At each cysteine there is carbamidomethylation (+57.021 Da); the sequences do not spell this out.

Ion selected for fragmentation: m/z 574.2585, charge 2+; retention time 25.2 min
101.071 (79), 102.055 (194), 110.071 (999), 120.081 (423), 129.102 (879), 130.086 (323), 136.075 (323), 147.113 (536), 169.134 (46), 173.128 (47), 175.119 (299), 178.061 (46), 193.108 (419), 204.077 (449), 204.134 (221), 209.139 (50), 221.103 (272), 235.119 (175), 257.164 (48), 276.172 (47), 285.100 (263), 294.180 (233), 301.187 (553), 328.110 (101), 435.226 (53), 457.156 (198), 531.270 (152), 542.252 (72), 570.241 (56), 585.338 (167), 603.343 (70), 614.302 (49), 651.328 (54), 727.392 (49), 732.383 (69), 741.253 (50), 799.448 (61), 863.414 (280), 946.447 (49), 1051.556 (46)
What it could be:
#1 HM[Oxidation]PDDELFK (near certain)
Modifications: oxidation on M2 | Theoretical neutral mass: 1146.5016 Da | Share of listed intensity explained: 57% | Cleavages seen: 5 of 8 | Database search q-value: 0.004 | Protein: Citrate synthase (PHATRDRAFT_30145, B7G9P5) | Protein's organism: Phaeodactylum tricornutum | Stretches of unproven order: H1-M2, P3-D4, D5-E6
What each peak is: 102.055 -> immonium E, 110.071 -> immonium H, 120.081 -> immonium F, 129.102 -> y1-H2O, 130.086 -> y1-NH3, 147.113 -> y1, 221.103 -> b2-CH4SO, 276.172 -> y2-H2O, 285.100 -> b2, 294.180 -> y2, 457.156 -> internal PDDE, 570.241 -> internal PDDEL, 651.328 -> y5, 741.253 -> b6, 863.414 -> y7, 946.447 -> y8-CH4SO

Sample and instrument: The sample derives from Phaeodactylum tricornutum. Sample details: strain: Pt1 CCMP2561; material: cells; time: 7 days. The peptides come from proteins digested with trypsin. The measurements used Q Exactive HF as the mass spectrometer and HCD for fragmentation.